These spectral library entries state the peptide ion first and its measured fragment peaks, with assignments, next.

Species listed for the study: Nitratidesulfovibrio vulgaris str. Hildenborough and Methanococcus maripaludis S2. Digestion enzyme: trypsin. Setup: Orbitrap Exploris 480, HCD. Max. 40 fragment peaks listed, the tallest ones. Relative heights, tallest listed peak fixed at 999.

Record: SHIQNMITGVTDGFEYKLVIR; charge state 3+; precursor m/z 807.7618
120.081 → 196 <Imm-F>
129.103 → 507
136.076 → 172 <Imm-Y>
159.114 → 144
175.119 → 176 <y1>
208.073 → 112
225.099 → 999 <b2>
338.183 → 494 <b3>
466.239 → 129 <b4>
500.358 → 165 <y4>
562.829 → 236 <y9++>
563.339 → 164
580.288 → 173 <b5>
628.456 → 136 <y5>
670.865 → 165 <y11++>
702.397 → 128
711.325 → 331 <b6>
725.329 → 217
791.525 → 226 <y6>
799.445 → 229 <y14++>
802.414 → 129
824.415 → 207 <b7>
855.981 → 139 <y15++>
920.566 → 239 <y7>
921.541 → 127
978.520 → 120 <y17++>
982.478 → 198 <b9>
1037.515 → 190
1042.547 → 152 <y18++>
1043.051 → 218 <y18++ 13C>
1081.549 → 147 <b10>
1099.099 → 174 <y19++>
1119.050 → 240
1119.535 → 166
1124.650 → 283 <y9>
1176.622 → 207
1239.682 → 217 <y10>
1340.727 → 410 <y11>
1496.815 → 147 <y13>
1597.864 → 157 <y14>
Estimated confidence: 0.99

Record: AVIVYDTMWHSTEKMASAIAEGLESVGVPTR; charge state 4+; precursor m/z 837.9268
102.055 → 80 <Imm-E>
120.081 → 54
129.103 → 49
143.118 → 186 <a2>
171.114 → 211 <b2>
175.120 → 60 <y1>
185.166 → 53 <int. VI-CO>
213.161 → 42 <int. VI>
243.137 → 36 <int. LE>
258.109 → 44 <int. AEG>
284.198 → 232 <b3>
356.196 → 82 <y3-NH3>
373.221 → 437 <y3>
383.268 → 104 <b4>
472.292 → 162 <y4>
529.312 → 999 <y5>
618.315 → 41
628.381 → 199 <y6>
663.346 → 55
715.413 → 441 <y7>
844.456 → 325 <y8>
957.548 → 36 <y9>
1005.465 → 50
1011.483 → 62 <b18++>
1014.559 → 111 <y10>
1054.551 → 39
1054.996 → 47
1068.036 → 75 <b19++>
1103.546 → 76 <b20++>
1104.567 → 36
1111.523 → 69
1143.620 → 36 <y11>
1168.062 → 50 <b21++>
1188.063 → 43 <b22-NH3++>
1196.579 → 206 <b22++>
1214.653 → 38 <y12>
1235.607 → 61
1253.141 → 39
1352.183 → 61
1533.717 → 45 <b13>
Estimated confidence: 0.99

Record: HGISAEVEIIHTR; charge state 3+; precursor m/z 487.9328
102.055 → 478 <Imm-E>
110.072 → 509 <Imm-H>
120.081 → 280
129.102 → 379
173.129 → 103
175.119 → 194 <y1>
186.124 → 109
195.089 → 146 <b2>
207.117 → 165 <y3++>
233.165 → 79
263.659 → 127 <y4++>
276.167 → 182 <y2>
308.172 → 128 <b3>
320.201 → 101 <y5++>
375.717 → 119 <y6-H2O++>
395.204 → 83 <b4>
396.199 → 79 <y3-NH3>
413.226 → 739 <y3>
415.208 → 85
448.230 → 88 <b5-H2O>
466.241 → 295 <b5>
481.927 → 137 <precursor-H2O+++>
502.300 → 96
526.311 → 885 <y4>
567.289 → 101 <a6>
577.272 → 76 <b6-H2O>
594.323 → 78
595.284 → 999 <b6>
602.329 → 129
630.836 → 113
639.395 → 677 <y5>
666.358 → 106 <a7>
694.353 → 461 <b7>
715.374 → 187
750.429 → 109 <y6-H2O>
768.438 → 674 <y6>
823.396 → 584 <b8>
829.408 → 160
867.509 → 162 <y7>
936.483 → 170 <b9>
Estimated confidence: 0.99

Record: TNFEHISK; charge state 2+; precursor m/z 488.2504
101.107 → 80 <Imm-K>
110.072 → 213 <Imm-H>
120.081 → 102 <Imm-F>
129.066 → 181
129.102 → 999 <y1-H2O>
130.087 → 120 <y1-NH3>
147.113 → 201 <y1>
171.077 → 106
175.119 → 167
188.103 → 83 <a2>
216.098 → 387 <b2>
234.146 → 222 <y2>
251.151 → 90
267.109 → 84
289.161 → 84
347.230 → 114 <y3>
359.153 → 192
414.177 → 230 <int. FEH>
437.724 → 113 <y7++>
479.263 → 200
479.737 → 219 <precursor-NH3++>
484.289 → 224 <y4>
527.264 → 131 <int. FEHI>
532.293 → 93
613.334 → 264 <y5>
629.268 → 87 <b5>
661.333 → 85
662.338 → 102
731.369 → 110
732.372 → 422
733.375 → 753
747.332 → 109
760.400 → 707 <y6>
762.430 → 83
845.456 → 165
846.458 → 585
857.421 → 85 <y7-NH3>
874.444 → 175 <y7>
877.454 → 91
885.412 → 249
Estimated confidence: 0.99